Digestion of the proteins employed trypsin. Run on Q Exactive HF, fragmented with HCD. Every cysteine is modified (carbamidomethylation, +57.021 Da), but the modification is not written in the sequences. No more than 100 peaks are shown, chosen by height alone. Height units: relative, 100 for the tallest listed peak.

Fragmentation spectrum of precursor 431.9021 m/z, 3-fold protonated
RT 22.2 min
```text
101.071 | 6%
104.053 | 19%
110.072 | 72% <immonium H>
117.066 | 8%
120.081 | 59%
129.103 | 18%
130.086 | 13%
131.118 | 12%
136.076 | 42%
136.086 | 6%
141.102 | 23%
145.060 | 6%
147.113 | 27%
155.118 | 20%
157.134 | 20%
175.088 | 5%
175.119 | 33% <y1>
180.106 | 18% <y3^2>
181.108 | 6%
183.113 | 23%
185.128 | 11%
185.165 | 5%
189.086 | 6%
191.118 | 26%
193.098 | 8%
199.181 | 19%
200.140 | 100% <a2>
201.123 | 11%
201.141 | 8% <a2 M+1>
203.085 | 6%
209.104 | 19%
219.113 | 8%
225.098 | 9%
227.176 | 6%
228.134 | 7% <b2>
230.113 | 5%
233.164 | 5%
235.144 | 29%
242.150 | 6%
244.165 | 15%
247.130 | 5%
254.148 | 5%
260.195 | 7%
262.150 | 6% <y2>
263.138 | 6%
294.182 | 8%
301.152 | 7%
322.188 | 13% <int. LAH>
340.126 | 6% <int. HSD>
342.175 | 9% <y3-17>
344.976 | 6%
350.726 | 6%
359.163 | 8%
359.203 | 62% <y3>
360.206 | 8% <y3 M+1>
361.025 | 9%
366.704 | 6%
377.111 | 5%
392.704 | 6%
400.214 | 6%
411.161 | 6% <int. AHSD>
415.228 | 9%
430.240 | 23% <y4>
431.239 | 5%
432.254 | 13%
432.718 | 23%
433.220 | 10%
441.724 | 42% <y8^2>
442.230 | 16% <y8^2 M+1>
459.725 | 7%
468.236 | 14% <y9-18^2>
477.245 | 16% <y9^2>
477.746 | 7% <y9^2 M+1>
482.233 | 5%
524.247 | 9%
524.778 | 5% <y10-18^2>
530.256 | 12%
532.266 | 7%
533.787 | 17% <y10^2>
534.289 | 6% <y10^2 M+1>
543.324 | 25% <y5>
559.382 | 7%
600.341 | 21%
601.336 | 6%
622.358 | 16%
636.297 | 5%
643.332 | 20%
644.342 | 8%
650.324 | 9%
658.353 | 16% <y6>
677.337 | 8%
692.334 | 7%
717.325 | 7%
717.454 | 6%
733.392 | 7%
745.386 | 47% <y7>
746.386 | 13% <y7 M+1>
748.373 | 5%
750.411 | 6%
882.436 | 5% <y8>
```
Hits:
* NILAHSDIAPSR (confidence 0.99)
Molecular formula: C55H92N18O18; Calculated mass: 1292.6837 Da; Mass error: +0.6 ppm; Intensity explained: 42%; Bond coverage: 10 of 11; Neutral mass: 1292.684 Da; Residues whose order the peaks leave open: N1-I2